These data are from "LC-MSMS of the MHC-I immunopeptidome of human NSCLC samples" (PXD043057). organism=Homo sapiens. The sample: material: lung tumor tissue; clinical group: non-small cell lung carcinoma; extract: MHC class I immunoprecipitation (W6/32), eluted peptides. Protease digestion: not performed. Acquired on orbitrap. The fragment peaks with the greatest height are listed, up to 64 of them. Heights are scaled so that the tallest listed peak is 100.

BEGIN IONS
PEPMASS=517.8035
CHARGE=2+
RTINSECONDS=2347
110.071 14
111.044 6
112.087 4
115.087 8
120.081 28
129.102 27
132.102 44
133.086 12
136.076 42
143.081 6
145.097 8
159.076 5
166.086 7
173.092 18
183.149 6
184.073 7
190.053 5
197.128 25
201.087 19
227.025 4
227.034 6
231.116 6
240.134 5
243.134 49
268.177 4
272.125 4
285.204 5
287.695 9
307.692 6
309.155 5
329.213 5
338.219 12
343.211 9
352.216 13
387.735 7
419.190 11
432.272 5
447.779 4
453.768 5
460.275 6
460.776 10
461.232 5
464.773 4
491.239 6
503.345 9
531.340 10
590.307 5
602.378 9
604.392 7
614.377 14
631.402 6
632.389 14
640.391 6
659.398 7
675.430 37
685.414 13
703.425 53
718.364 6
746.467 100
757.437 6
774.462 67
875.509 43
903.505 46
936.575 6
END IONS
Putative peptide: KRFVTAAEL, probability 99%
Modified residues: none | Bond coverage: 7 of 8 | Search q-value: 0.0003 | Protein match: Apolipoprotein L3 (APOL3, O95236) | Residues: 107-115 | Species: Homo sapiens | Neutral mass: 1033.592 Da | Residues whose order the peaks leave open: K1-R2
Identified fragments: 746.467 is a7 | 774.462 is b7 | 703.425 is b6 | 243.134 is y2-H2O | 903.505 is b8 | 132.102 is y1 | 875.509 is a8 | 675.430 is a6 | 120.081 is imm. F | 201.087 is int. AE | 173.092 is int. TA | 632.389 is b5 | 614.377 is b5-H2O | 685.414 is b6-H2O | 352.216 is b6++ | 531.340 is b4 | 503.345 is a4 | 343.211 is b6-H2O++ | 115.087 is int. AA-CO | 145.097 is int. TA-CO | 387.735 is b7++ | 604.392 is a5 | 143.081 is int. AA | 307.692 is b5-H2O++ | 757.437 is b7-NH3 | 432.272 is b3 | 285.204 is b2 | 268.177 is b2-NH3 | 272.125 is int. AAE | 112.087 is imm. R-NH3